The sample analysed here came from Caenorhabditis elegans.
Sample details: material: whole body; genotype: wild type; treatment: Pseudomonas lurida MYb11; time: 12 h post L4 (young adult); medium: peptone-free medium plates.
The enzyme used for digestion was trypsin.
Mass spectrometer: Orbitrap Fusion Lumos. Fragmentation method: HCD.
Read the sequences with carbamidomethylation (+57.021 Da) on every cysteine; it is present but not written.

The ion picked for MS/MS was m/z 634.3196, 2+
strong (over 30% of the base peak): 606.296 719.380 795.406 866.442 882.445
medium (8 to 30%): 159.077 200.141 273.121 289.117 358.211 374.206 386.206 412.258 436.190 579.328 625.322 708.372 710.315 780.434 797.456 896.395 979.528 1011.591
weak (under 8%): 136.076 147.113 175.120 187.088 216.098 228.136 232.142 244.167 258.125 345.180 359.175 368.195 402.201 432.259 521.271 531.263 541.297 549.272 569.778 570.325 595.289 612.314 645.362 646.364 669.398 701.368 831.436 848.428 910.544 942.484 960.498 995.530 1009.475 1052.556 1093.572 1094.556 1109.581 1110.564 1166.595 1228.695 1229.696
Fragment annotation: 147.113 -> y(1) | 436.190 -> y(3) | 606.296 -> y(5) | 882.445 -> y(7) | 995.530 -> y(8) | 1052.556 -> y(9) | 1109.581 -> y(10) | 1166.595 -> y(11) | 159.077 -> b(2) | 216.098 -> b(3) | 273.121 -> b(4) | 386.206 -> b(5) | 549.272 -> b(6) | 719.380 -> b(8) | 368.195 -> b(5)-H2O | 531.263 -> b(6)-H2O | 701.368 -> b(8)-H2O | 358.211 -> a(5) | 521.271 -> a(6) | 625.322 -> precursor-H2O²⁺ | 228.136 -> int. GGL | 136.076 -> immonium Y
Peptide call: TGGGLYLGLCEK
Conf.: confident
Competing matches: nothing close
Chemical formula: C55H90N14O18S
Calculated monoisotopic mass: 1266.6278 Da
Bond coverage: 10 of 11
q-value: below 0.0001
Protein match: Basement membrane proteoglycan (unc-52, Q06561)
Location: 943-954
Looks chimeric with: AWTIQVGTPAPK, charge 2, m/z 634.85; its peaks: 244.167 -> y(2) | 258.125 -> b(2) | 359.175 -> b(3) | 412.258 -> y(4) | 570.325 -> y(6) | 669.398 -> y(7) | 797.456 -> y(8) | 910.544 -> y(9) | 1011.591 -> y(10)